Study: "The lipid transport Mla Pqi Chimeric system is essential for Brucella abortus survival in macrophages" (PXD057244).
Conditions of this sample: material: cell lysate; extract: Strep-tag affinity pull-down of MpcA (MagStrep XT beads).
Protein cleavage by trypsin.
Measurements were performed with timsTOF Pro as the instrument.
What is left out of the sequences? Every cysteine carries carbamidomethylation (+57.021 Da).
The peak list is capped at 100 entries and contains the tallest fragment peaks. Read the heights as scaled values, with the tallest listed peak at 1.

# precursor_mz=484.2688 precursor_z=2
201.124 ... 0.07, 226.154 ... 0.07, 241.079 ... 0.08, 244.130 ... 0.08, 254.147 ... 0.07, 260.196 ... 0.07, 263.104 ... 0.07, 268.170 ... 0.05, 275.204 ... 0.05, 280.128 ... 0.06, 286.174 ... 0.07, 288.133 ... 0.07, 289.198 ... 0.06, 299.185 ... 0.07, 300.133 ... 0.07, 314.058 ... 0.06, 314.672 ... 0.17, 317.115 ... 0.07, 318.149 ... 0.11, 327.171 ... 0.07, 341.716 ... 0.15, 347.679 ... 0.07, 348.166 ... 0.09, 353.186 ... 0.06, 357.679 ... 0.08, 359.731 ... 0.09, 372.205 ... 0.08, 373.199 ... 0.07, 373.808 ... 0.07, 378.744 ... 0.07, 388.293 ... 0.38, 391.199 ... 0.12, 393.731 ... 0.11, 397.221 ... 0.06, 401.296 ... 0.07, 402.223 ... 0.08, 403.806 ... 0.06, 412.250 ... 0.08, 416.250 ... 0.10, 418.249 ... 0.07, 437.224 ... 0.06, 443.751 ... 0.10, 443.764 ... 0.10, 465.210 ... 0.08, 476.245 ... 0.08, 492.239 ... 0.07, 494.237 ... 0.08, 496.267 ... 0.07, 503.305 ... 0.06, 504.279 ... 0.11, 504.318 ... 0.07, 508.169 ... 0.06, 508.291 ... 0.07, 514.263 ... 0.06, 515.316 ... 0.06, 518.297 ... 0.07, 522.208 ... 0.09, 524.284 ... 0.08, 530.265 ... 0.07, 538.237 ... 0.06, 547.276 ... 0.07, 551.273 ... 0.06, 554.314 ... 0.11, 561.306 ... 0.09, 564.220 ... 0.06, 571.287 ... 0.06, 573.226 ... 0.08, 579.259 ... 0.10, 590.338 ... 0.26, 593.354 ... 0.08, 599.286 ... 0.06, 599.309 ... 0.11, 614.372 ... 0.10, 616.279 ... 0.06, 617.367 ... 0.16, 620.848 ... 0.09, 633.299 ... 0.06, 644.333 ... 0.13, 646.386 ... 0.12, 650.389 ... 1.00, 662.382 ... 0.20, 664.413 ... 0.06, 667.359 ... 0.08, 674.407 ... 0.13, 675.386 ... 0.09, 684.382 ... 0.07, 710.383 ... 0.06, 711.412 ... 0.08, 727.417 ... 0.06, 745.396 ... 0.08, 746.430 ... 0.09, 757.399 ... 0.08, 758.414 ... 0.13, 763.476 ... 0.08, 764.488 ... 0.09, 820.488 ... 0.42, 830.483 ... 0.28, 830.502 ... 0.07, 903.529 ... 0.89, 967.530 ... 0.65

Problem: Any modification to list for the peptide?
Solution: Yes. To report: oxidation on M1.

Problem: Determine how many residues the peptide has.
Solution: The peptide is 8 residues long.

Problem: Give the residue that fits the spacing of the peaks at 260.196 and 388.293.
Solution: For a gap of 128.097, the match is lysine (K), with residue mass 128.095.

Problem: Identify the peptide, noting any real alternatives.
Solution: M[Oxidation]GIFDKIK
Certainty: 99%

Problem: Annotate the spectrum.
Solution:
- y2, 260.196
- b3-H2O, 300.133
- b3, 318.149
- y3, 388.293
- a4, 437.224
- b4, 465.210
- y5, 650.389
- y6-NH3, 746.430
- y6, 763.476
- y7, 820.488
- precursor, 967.530

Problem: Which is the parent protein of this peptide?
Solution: DUF3597 domain-containing protein (BruAb2_0856, Q577D7), residues 1 to 8.